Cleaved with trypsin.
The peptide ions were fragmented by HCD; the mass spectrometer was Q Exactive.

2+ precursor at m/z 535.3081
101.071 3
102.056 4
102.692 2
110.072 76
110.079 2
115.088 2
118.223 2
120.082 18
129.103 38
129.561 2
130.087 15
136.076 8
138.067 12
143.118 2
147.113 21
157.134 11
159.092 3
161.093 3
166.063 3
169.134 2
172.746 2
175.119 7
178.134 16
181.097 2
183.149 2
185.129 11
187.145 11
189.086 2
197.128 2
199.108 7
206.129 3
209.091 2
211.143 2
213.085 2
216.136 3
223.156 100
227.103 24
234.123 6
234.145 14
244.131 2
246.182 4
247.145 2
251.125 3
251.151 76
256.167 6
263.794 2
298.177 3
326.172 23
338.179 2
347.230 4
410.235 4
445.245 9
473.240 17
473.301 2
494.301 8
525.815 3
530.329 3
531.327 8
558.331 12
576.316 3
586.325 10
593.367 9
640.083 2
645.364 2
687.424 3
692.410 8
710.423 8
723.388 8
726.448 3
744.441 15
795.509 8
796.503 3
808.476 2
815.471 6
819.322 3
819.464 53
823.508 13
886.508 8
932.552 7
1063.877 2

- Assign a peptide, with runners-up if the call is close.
  HLPEVFLSK (99%)

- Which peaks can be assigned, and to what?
  102.056 immonium E | 110.072 immonium H | 120.082 immonium F | 129.103 y1-H2O | 130.087 y1-NH3 | 147.113 y1 | 183.149 int(LP-CO) | 199.108 int(PE-CO) | 209.091 int(PE-H2O) | 211.143 int(LP) | 216.136 y2-H2O | 223.156 a2 | 227.103 int(PE) | 234.145 y2 | 247.145 int(VF) | 251.151 b2 | 326.172 int(PEV) | 347.230 y3 | 410.235 y7^2 | 473.240 int(PEVF) | 494.301 y4 | 576.316 b5 | 586.325 int(PEVFL) | 593.367 y5 | 723.388 b6 | 819.464 y7 | 932.552 y8

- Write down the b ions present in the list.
  b2, b5 and b6.

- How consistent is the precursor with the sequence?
  With a calculated m/z of 535.3057, the error comes to +4.5 ppm.

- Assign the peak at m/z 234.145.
  m/z 234.145 is due to y2, that is, the last 2 residues (SK), charge 1+.